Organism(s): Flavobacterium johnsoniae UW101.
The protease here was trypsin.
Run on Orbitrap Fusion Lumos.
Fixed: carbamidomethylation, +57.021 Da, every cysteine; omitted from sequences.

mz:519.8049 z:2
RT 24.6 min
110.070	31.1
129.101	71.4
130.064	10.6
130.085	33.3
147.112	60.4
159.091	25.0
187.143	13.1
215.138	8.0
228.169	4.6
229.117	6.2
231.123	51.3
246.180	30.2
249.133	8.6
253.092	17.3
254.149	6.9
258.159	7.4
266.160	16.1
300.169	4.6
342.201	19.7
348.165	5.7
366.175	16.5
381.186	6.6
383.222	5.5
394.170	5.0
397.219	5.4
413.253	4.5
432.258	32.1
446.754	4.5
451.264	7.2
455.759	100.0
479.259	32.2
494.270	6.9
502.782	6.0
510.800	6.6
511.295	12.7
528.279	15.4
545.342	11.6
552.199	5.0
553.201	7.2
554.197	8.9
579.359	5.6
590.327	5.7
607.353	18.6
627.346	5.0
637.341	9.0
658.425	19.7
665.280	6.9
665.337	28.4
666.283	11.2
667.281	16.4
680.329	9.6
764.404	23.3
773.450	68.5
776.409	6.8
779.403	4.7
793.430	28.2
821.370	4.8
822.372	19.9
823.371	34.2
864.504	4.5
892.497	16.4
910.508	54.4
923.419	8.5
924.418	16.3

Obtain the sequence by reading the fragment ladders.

For the precursor at m/z 519.8049 in charge state 2+, the neutral mass is 1037.595 Da.

y fragments, read from the C-terminus, starting with one water and one proton (19.018):
y1 147.112: +128.094 = K
y2 246.180: +99.068 = V
y3 432.258: +186.078 = W
y4 545.342: +113.084 = L/I
y5 658.425: +113.083 = L/I
y6 773.450: +115.025 = D
y7 910.508: +137.058 = H
Gap from the last y ion to MH+: 128.09 = K

b-ion series, N-terminus onward, starting at 1.007 (a proton):
b2 266.160: +265.153 = a gap, perhaps H + K
b3 381.186: +115.026 = D
b4 494.270: +113.084 = L/I
b5 607.353: +113.083 = L/I
b6 793.430: +186.077 = W
b7 892.497: +99.067 = V
Spacing between the final b ion and MH+ minus water: 128.09 = K

KHDLIWVK is the matched peptide, and its calculated mass is 1037.602 Da. These steps cannot tell L from I.

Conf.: almost certain, 99%
Fragment matches: [(455.759, "y7^2"), (129.101, "y1-H2O"), (773.450, "y6"), (147.112, "y1"), (910.508, "y7"), (130.085, "y1-NH3"), (479.259, "int. HDLI"), (432.258, "y3"), (110.070, "immonium H"), (246.180, "y2"), (793.430, "b6"), (159.091, "immonium W"), (342.201, "int. DLI"), (658.425, "y5"), (607.353, "b5"), (253.092, "int. HD"), (366.175, "int. HDL"), (892.497, "b7"), (266.160, "b2"), (528.279, "int. DLIW"), (511.295, "parent-NH3^2"), (545.342, "y4"), (249.133, "b2-NH3"), (494.270, "b4"), (776.409, "b6-NH3"), (381.186, "b3"), (510.800, "parent-H2O^2"), (229.117, "int. DL"), (590.327, "b5-NH3"), (579.359, "a5"), (397.219, "b6^2"), (228.169, "y2-H2O"), (300.169, "int. IW"), (864.504, "a7"), (446.754, "b7^2"), (413.253, "int. LIW")]